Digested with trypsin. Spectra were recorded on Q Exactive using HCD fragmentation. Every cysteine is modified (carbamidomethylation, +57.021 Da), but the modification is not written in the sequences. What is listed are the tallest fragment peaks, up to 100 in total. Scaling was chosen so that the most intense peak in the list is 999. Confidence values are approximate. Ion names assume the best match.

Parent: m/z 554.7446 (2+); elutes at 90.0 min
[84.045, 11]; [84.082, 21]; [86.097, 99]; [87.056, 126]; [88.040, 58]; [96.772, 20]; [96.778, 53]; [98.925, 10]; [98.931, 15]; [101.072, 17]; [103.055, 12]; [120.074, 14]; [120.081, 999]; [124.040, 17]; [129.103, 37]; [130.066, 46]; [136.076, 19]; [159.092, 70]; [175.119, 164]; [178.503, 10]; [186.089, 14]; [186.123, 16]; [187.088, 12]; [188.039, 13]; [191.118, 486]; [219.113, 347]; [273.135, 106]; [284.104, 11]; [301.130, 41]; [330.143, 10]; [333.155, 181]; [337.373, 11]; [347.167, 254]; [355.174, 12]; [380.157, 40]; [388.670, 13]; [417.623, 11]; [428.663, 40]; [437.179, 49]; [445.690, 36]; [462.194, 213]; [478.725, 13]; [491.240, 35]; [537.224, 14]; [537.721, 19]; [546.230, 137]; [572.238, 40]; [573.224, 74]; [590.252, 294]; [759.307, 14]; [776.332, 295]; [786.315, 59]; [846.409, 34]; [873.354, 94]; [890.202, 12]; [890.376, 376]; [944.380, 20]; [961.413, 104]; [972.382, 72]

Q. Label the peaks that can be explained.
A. 175.12 (y1) | 347.17 (y3) | 462.19 (y4) | 590.25 (y5) | 776.33 (y6) | 388.67 (y6^2) | 890.38 (y7) | 445.69 (y7^2) | 961.41 (y8) | 219.11 (b2) | 333.16 (b3) | 330.14 (y3-NH3) | 572.24 (y5-H2O) | 573.22 (y5-NH3) | 759.31 (y6-NH3) | 380.16 (y6-NH3^2) | 873.35 (y7-NH3) | 437.18 (y7-NH3^2) | 944.38 (y8-NH3) | 191.12 (a2) | 546.23 (prec-NH3^2) | 186.09 (internal AN) | 273.14 (internal NW-CO) | 301.13 (internal NW) | 84.05 (imm. Q-NH3) | 87.06 (imm. N) | 88.04 (imm. D) | 101.07 (imm. Q) | 120.08 (imm. F) | 159.09 (imm. W)

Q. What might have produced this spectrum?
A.
* FANWQDGDR: 0.99